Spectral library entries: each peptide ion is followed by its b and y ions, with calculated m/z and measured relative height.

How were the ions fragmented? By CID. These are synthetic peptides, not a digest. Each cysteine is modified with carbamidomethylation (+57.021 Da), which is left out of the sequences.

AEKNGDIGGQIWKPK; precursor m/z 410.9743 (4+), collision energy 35
201.087	70	b2
244.166	20	y2
305.180	20	y8^3
308.140	100	b6^2
329.182	10	b3
336.216	10	y5^2
342.875	100	y9^3
364.682	70	b7^2
372.261	20	y3
381.217	20	y10^3
393.193	30	b8^2
400.245	30	y6^2
428.756	50	y7^2
443.225	10	b4
457.266	999	y8^2
480.937	549	y13^3
485.733	20	b10^2
500.246	10	b5
513.808	240	y9^2
523.951	110	y14^3
542.275	20	b11^2
558.340	70	y4
571.322	20	y10^2
615.273	140	b6
656.854	30	y12^2
671.424	20	y5

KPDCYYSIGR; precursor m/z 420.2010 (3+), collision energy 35
173.116	50	y3^2
175.119	20	y1
216.632	160	y4^2
226.155	30	b2
232.140	320	y2
251.110	20	b4^2
298.164	140	y5^2
332.642	60	b5^2
341.182	10	b3
345.224	220	y3
379.695	30	y6^2
414.173	519	b6^2
432.257	999	y4
457.689	270	b7^2
501.213	130	b4
514.231	180	b8^2
517.224	20	y8^2
565.750	20	y9^2
595.320	170	y5
664.276	290	b5
827.339	80	b6
914.371	30	b7

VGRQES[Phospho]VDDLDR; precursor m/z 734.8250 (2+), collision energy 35
290.146	80	y2
313.198	140	b3
369.153	100	b6^2
403.230	849	y3
418.687	60	b7^2
441.257	130	b4
450.179	20	y7^2
476.200	50	b8^2
514.700	40	y8^2
518.257	999	y4
533.714	290	b9^2
570.299	899	b5
578.730	190	y9^2
590.256	20	b10^2
633.284	310	y5
647.769	40	b11^2
656.780	290	y10^2
685.291	210	y11^2
836.366	70	b7
899.351	190	y7
951.393	370	b8
1028.393	60	y8
1066.420	320	b9
1179.504	40	b10
1294.531	280	b11
1312.553	10	y10

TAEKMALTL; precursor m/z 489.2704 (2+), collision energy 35
173.092	230	b2
215.618	150	b4^2
233.150	599	y2
302.135	80	b3
346.234	160	y3
373.199	30	b7^2
403.228	40	y7^2
417.271	40	y4
423.723	819	b8^2
430.230	70	b4
438.747	20	y8^2
548.311	50	y5
561.270	70	b5
632.307	320	b6
676.406	200	y6
745.391	999	b7
805.449	959	y7
846.439	639	b8
876.486	30	y8

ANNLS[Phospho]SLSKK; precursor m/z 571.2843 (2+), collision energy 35
186.087	160	b2
275.208	30	y2
281.682	20	y5^2
300.130	250	b3
362.240	150	y3
413.214	290	b4
475.324	120	y4
478.744	370	y8^2
498.232	70	b9^2
535.766	160	y9^2
562.356	999	y5
729.354	430	y6
780.329	80	b7
842.438	120	y7
867.361	20	b8
956.481	100	y8
995.456	100	b9